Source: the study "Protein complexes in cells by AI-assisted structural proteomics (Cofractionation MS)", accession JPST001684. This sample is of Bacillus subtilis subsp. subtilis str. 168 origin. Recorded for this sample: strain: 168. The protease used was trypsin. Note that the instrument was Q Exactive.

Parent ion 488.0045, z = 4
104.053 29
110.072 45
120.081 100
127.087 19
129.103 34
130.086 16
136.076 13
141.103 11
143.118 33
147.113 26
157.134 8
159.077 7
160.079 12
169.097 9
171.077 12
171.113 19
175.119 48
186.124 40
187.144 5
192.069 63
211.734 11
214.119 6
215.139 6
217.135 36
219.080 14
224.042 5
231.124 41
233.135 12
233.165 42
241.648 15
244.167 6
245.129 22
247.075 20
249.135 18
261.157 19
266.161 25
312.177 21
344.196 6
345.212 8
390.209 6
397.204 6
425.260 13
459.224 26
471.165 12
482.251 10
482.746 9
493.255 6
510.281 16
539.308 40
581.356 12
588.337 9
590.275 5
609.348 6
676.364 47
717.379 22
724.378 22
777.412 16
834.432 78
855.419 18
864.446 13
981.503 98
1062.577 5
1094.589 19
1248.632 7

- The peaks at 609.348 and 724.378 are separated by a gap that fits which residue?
  The observed gap, 115.030, agrees with the residue mass of aspartate (D), 115.027.

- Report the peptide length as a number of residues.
  16 residues.

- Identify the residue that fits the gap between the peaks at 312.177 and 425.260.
  With a residue mass of 113.084, leucine or isoleucine (L/I) matches the gap of 113.083.

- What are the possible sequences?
  KHPFVDMIFGTHNIHR
Chance of being right: 0.99

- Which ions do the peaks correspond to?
  104.053 = immonium M, 110.072 = immonium H, 120.081 = immonium F, 159.077 = GT internal, 175.119 = y1+, 217.135 = PF-CO internal, 219.080 = DM-CO internal, 233.165 = IF-CO internal, 245.129 = PF internal, 247.075 = DM internal, 249.135 = b2-NH3+, 261.157 = IF internal, 266.161 = b2+, 312.177 = y2+, 344.196 = PFV internal, 425.260 = y3+, 459.224 = PFVD internal, 482.251 = y8-H2O++, 482.746 = y8-NH3++, 493.255 = b4-NH3+, 510.281 = b4+, 539.308 = y4+, 581.356 = a5+, 609.348 = b5+, 676.364 = y5+, 724.378 = b6+, 777.412 = y6+, 834.432 = y7+, 855.419 = b7+, 981.503 = y8+, 1094.589 = y9+

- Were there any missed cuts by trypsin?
  The missed-cleavage count is 1, with no cut after K1.

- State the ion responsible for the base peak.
  At m/z 120.081 the ion is immonium F, which denotes the immonium ion of phenylalanine.

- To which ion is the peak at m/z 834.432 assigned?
  At m/z 834.432 the ion is y7+, which denotes the last 7 residues (GTHNIHR), charge 1+.